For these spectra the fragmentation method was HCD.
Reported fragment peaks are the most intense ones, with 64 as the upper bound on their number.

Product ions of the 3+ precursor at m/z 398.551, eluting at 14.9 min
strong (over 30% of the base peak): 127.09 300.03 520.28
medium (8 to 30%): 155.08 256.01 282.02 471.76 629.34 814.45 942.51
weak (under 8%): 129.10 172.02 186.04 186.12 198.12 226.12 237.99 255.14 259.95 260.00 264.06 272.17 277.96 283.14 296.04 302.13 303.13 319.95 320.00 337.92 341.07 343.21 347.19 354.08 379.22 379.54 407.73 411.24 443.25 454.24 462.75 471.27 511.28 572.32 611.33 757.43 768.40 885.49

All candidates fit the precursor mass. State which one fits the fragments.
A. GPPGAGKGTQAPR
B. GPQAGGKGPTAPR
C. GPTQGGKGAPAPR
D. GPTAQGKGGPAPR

A, namely GPPGAGKGTQAPR. Matching b and y ions: 15 for A, 5 for B, 4 for C and 4 for D.

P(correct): 99%
Marked peaks: 272.17 (y2); 343.21 (y3); 471.27 (y4); 572.32 (y5); 629.34 (y6); 757.43 (y7); 379.22 (y7²⁺); 814.45 (y8); 407.73 (y8²⁺); 885.49 (y9); 443.25 (y9²⁺); 942.51 (y10); 471.76 (y10²⁺); 520.28 (y11²⁺); 347.19 (y11³⁺); 379.54 (y12³⁺); 155.08 (b2); 255.14 (y2-NH3); 454.24 (y4-NH3); 611.33 (y6-H2O); 462.75 (y10-H2O²⁺); 511.28 (y11-H2O²⁺); 127.09 (a2); 186.12 (int. GK); 226.12 (int. PGA); 283.14 (int. PGAG); 411.24 (int. PGAGK)